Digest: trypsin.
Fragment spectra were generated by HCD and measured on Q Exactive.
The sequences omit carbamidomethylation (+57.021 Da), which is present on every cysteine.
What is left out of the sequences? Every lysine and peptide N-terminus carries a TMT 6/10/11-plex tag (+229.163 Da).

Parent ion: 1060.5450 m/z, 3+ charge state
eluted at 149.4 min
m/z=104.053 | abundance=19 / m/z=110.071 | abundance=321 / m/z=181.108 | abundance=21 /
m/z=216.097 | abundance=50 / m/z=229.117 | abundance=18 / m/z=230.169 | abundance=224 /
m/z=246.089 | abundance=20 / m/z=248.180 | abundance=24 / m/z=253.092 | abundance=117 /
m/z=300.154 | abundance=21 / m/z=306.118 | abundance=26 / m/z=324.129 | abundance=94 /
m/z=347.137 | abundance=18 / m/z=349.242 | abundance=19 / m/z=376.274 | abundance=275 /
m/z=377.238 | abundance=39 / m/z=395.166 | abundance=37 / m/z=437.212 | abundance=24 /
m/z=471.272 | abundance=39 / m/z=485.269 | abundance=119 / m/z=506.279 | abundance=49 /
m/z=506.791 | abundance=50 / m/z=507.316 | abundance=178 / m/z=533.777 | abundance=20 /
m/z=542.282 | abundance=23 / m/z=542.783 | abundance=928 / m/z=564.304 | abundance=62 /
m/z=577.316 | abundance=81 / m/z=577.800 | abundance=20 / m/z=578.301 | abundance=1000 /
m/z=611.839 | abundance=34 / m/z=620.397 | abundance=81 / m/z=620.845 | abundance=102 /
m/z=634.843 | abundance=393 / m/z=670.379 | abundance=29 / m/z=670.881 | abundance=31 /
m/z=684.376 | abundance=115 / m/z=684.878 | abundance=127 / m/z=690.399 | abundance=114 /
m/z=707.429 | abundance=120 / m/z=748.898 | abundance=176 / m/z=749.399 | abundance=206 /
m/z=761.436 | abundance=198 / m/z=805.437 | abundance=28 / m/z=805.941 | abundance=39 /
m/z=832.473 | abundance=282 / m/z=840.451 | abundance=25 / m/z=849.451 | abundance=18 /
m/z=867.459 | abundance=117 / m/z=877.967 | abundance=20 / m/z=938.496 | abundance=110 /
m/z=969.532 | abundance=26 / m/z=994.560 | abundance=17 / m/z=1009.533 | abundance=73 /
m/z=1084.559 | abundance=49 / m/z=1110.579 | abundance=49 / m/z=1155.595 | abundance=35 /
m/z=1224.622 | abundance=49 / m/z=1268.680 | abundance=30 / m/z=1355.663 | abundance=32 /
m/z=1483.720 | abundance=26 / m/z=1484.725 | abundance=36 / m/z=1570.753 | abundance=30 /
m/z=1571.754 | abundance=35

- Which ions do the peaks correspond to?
  Imm-M (104.053), Imm-H (110.071), internal NT (216.097), internal VE (229.117), whole tag (230.169), internal MN (246.089), internal HD (253.092), internal DAL (300.154), internal AHD (324.129), internal MNT (347.137), a1 (349.242), y1 (376.274), b1 (377.238), internal AAHD (395.166), internal HDAL (437.212), b7++ (485.269), b2 (506.279), y2 (507.316), b8-H2O++ (533.777), b8++ (542.783), b3 (577.316), b9++ (578.301), y3 (620.397), b10++ (634.843), b11++ (684.376), b11++ isotope (684.878), b4 (690.399), y4 (707.429), b12++ (748.898), b12++ isotope (749.399), b5 (761.436), b13++ (805.437), b13++ isotope (805.941), b6 (832.473), y5-H2O (849.451), y5 (867.459), y6 (938.496), b7 (969.532), y7 (1009.533), b8 (1084.559), y8 (1110.579), b9 (1155.595), y9 (1224.622), b10 (1268.680), y10 (1355.663), y12 (1483.720), y12 isotope (1484.725), y13 (1570.753), y13 isotope (1571.754)

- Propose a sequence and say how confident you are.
  FEALAAHDALVELSGAMNTAACSLMK
How sure: 99%
Other possibilities: none

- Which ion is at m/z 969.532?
  m/z 969.532: b7, the first 7 residues (FEALAAH), charge 1+.